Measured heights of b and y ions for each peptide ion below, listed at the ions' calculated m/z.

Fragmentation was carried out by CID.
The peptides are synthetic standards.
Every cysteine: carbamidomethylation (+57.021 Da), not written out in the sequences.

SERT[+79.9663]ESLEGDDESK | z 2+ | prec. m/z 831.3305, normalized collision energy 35
650.263/999 "y6"
723.293/869 "y12 2+"
478.214/689 "y4"
1012.398/599 "b8"
979.421/589 "y9"
1184.447/559 "b10"
779.305/500 "y7"
1108.464/440 "y10"
1428.516/430 "b12"
1299.474/390 "b11"
892.389/280 "y8"
363.187/260 "y3"
683.240/250 "b5"
554.197/220 "b4"
883.356/210 "b7"
770.272/160 "b6"
373.183/150 "b3"
714.762/130 "b12 2+"
593.241/100 "y5"
1069.420/90 "b9"
1515.548/80 "b13"
234.145/70 "y2"
758.278/70 "b13 2+"
787.815/60 "y13 2+"
1289.478/60 "y11"
442.181/40 "b7 2+"
390.156/30 "y7 2+"

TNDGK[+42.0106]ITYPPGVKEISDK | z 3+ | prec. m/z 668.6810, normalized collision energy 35
535.298/999 "y10 2+"
723.896/769 "y13 2+"
894.973/729 "y16 2+"
837.459/290 "y15 2+"
616.830/220 "y11 2+"
808.948/130 "y14 2+"
1069.589/110 "y10"
558.252/100 "b5"
486.772/70 "y9 2+"
972.536/70 "y9"
828.436/60 "b15 2+"
929.465/60 "b17 2+"
935.447/50 "b8"
951.994/50 "y17 2+"
331.125/40 "b3"
462.256/40 "y4"
591.298/40 "y5"
643.325/40 "b12 2+"
772.384/40 "b7"
216.098/30 "b2"
388.146/30 "b4"
516.753/30 "b9 2+"
593.791/30 "b11 2+"
707.372/30 "b13 2+"
719.393/30 "y6"
871.952/30 "b16 2+"
349.172/20 "y3"
468.227/20 "b8 2+"
771.894/20 "b14 2+"
875.483/20 "y8"
262.140/10 "y2"
296.153/10 "y5 2+"
386.695/10 "b7 2+"
438.245/10 "y8 2+"
818.462/10 "y7"

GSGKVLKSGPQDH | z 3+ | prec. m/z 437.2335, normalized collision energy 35
640.269/999 "y6"
542.330/666 "b6"
583.320/646 "y11 2+"
248.611/607 "y4 2+"
553.237/548 "y5"
490.762/509 "y9 2+"
577.812/509 "b12 2+"
496.215/490 "y4"
670.425/411 "b7"
320.638/372 "y6 2+"
156.077/313 "y1"
384.685/274 "y7 2+"
554.809/255 "y10 2+"
379.232/215 "b8 2+"
407.743/176 "b9 2+"
429.246/157 "b5"
277.122/137 "y5 2+"
145.061/98 "b2"
271.104/98 "y2"
399.162/98 "y3"
768.363/98 "y7"
330.177/78 "b4"
335.716/78 "b7 2+"
441.227/78 "y8 2+"
520.298/39 "b11 2+"

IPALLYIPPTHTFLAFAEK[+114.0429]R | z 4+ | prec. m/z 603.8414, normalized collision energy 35
543.623/999 "y13 3+"
814.931/539 "y13 2+"
617.337/350 "y4"
671.413/350 "b6"
546.299/320 "y3"
766.404/290 "y12 2+"
767.091/250 "y19 3+"
784.497/250 "b7"
898.511/160 "b16 2+"
789.458/150 "b14 2+"
824.977/150 "b15 2+"
382.706/140 "y5 2+"
417.257/140 "y2"
764.405/130 "y5"
732.916/120 "b13 2+"
309.172/110 "y4 2+"
508.349/80 "b5"
734.741/80 "y18 3+"
395.265/70 "b4"
418.225/70 "y6 2+"
581.318/70 "y14 3+"
673.367/60 "y16 3+"
282.181/50 "b3"
667.354/40 "y10 2+"
835.442/40 "y6"
548.301/30 "y8 2+"
635.672/30 "y15 3+"
717.878/30 "y11 2+"
871.473/30 "y14 2+"
998.551/30 "b18 2+"
211.144/20 "b2"
445.239/20 "y10 3+"
711.061/20 "y17 3+"
934.029/20 "b17 2+"
953.005/20 "y15 2+"
978.602/20 "b9"
273.653/10 "y3 2+"
474.767/10 "y7 2+"
746.749/10 "b19 3+"

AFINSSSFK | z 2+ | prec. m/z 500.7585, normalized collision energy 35
782.404/999 "y7"
669.320/519 "y6"
219.113/380 "b2"
391.706/160 "y7 2+"
332.197/130 "b3"
555.277/130 "y5"
465.240/90 "y8 2+"
468.245/70 "y4"
446.240/50 "b4"
381.213/40 "y3"
533.272/30 "b5"
294.181/20 "y2"
854.404/20 "b8"
147.113/10 "y1"
620.304/10 "b6"

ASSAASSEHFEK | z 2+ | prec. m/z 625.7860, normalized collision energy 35
863.389/999 "y7"
546.751/919 "y10 2+"
934.427/599 "y8"
776.357/410 "y6"
423.224/230 "y3"
503.235/220 "y9 2+"
560.283/200 "y4"
590.267/200 "y11 2+"
828.348/200 "b9"
1104.459/200 "b11"
1005.464/170 "y9"
689.325/160 "y5"
975.417/150 "b10"
467.717/130 "y8 2+"
1092.496/100 "y10"
388.183/80 "b5"
317.146/60 "b4"
276.155/50 "y2"
246.108/30 "b3"
432.198/30 "y7 2+"
691.289/30 "b8"
388.682/20 "y6 2+"
475.215/20 "b6"
562.247/20 "b7"
552.733/10 "b11 2+"

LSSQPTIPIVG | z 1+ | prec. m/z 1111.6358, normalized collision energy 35
727.398/999 "b7"
1036.604/430 "b10"
696.429/150 "y7"
937.535/140 "b9"
385.245/50 "y4"
614.314/40 "b6"
824.488/30 "y8"
599.376/20 "y6"
416.214/10 "b4"

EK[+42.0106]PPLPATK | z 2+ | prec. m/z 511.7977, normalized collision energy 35
723.440/999 "y7"
362.224/400 "y7 2+"
416.250/250 "y4"
300.155/190 "b2"
626.387/60 "y6"
494.261/20 "b4"

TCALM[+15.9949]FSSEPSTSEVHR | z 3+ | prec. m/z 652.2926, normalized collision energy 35
847.396/999 "y15 2+"
755.336/280 "y13 2+"
456.730/250 "y8 2+"
912.453/250 "y8"
811.878/190 "y14 2+"
681.818/180 "y12 2+"
815.401/100 "y7"
608.284/80 "y11 2+"
1043.417/80 "b9"
262.086/70 "b2"
333.123/70 "b3"
740.311/70 "b6"
728.369/60 "y6"
593.242/50 "b5"
627.321/50 "y5"
446.207/40 "b4"
540.289/40 "y4"
564.768/40 "y10 2+"
411.246/30 "y3"
827.343/30 "b7"
890.879/30 "b16 2+"
914.375/30 "b8"
927.411/30 "y16 2+"
312.178/20 "y2"
521.252/20 "y9 2+"
1041.496/20 "y9"